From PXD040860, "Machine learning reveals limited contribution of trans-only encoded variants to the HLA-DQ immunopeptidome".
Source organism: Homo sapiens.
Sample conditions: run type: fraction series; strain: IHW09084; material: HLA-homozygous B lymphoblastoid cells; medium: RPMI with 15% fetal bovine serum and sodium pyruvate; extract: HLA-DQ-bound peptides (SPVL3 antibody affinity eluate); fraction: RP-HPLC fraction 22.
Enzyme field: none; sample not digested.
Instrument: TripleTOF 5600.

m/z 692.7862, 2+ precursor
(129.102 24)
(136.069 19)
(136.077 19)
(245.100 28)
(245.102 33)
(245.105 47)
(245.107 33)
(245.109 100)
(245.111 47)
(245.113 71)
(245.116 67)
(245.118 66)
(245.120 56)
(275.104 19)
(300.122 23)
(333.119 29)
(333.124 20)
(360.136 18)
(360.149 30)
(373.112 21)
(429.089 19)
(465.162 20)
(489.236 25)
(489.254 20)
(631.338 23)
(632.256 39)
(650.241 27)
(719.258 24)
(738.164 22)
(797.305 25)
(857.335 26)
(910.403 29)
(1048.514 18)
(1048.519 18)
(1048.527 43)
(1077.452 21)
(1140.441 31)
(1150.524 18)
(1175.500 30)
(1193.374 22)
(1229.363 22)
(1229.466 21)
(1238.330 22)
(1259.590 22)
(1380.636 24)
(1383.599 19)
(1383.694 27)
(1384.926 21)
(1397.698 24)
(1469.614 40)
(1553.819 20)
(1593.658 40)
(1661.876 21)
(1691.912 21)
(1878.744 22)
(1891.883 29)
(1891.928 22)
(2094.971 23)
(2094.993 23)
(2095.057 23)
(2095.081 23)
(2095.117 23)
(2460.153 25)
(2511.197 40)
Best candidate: TSEM[Oxidation]NAFLDDPE (prob. 90%)
Modifications: oxidation on M4 | Theoretical neutral mass: 1383.5500 Da | Precursor mass error: +5.6 ppm | Bond coverage: 6 of 11 | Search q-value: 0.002 | Protein: Phosphatidylinositol 4-kinase type 2-beta (PI4K2B, Q8TCG2) | Position in protein: 94-105 | Organism: Homo sapiens | Measured neutral mass: 1383.558 Da | Residues whose order the peaks leave open: T1-M4, N5-A6, P11-E12
Matched peaks:
245.11: y2
300.12: b3-H2O
360.14: y3
465.16: b4
650.24: b6
797.31: b7
910.40: b8
1140.44: b10